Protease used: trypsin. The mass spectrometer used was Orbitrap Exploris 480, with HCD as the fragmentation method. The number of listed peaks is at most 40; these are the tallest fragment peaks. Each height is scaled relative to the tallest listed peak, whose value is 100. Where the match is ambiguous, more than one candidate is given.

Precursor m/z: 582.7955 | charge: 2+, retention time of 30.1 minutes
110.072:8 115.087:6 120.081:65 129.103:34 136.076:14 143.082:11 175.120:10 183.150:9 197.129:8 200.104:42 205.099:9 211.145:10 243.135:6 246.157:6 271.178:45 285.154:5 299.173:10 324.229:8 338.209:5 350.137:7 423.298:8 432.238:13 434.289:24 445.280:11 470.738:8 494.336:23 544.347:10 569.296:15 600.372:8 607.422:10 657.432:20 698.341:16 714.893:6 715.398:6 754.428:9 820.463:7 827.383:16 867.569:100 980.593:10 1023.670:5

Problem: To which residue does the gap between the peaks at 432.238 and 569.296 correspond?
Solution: A residue mass of 137.059, that of histidine (H), matches the observed gap of 137.058.

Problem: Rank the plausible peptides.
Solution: (pyro)-QILEEHWAR - 0.99

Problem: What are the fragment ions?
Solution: 110.072: immonium H | 175.120: y1+ | 197.129: a2+ | 246.157: y2+ | 285.154: y4++ | 338.209: b3+ | 432.238: y3+ | 470.738: y7++ | 569.296: y4+ | 698.341: y5+ | 827.383: y6+

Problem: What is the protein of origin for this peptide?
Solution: Precorrin-2 C20-methyltransferase (SAMN02745219_00953, A0A1M6DKB7, Desulfofundulus thermosubterraneus), residues 71 to 79.